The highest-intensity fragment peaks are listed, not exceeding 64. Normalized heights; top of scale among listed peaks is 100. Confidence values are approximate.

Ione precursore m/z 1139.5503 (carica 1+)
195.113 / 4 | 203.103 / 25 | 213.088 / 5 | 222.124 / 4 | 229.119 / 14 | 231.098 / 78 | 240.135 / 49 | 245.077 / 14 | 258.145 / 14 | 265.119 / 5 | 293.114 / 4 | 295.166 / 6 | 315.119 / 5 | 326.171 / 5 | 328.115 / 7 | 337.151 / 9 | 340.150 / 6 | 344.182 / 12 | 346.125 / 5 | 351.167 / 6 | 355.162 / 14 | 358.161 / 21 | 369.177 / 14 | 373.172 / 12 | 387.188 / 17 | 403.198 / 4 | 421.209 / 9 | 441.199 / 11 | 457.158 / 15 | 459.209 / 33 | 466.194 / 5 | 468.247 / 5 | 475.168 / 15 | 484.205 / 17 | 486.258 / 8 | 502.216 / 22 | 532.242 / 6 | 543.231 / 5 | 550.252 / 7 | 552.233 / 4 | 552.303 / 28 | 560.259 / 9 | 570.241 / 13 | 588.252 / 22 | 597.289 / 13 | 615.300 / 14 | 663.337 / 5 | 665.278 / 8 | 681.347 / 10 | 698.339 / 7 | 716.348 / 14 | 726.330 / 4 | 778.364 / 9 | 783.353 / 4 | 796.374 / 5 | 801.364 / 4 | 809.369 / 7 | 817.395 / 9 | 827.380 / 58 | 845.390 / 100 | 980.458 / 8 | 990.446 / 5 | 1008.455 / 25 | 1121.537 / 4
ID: TEIDEKEYI (0.99)
Backbone bonds with an ion: 7 of 8
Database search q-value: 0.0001
From protein: Proteasome activator complex subunit 3 (PSME3, P61289)
Order not shown by the fragments: T1-E2
Fragment matches:
203.103: a2
229.119: int. ID
231.098: b2
240.135: int. EK-H2O
245.077: int. DE
258.145: int. EK
265.119: int. EY-CO
293.114: int. EY
295.166: y2
340.150: int. EID-H2O
344.182: b3
355.162: int. DEK-H2O
358.161: int. EID
369.177: int. EKE-H2O
373.172: int. DEK
387.188: int. EKE
403.198: int. KEY-H2O
421.209: int. KEY
441.199: b4-H2O
459.209: b4
486.258: int. IDEK
502.216: int. DEKE
550.252: int. EKEY
552.303: y4
560.259: a5
570.241: b5-H2O
588.252: b5
663.337: y5-H2O
681.347: y5
698.339: b6-H2O
716.348: b6
778.364: y6-H2O
796.374: y6
817.395: a7
827.380: b7-H2O
845.390: b7
980.458: a8
990.446: b8-H2O
1008.455: b8
1121.537: prec-H2O

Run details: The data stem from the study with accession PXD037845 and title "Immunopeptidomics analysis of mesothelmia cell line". Organism of origin: Homo sapiens. The peptides were analyzed without enzymatic digestion. The data come from Orbitrap Fusion.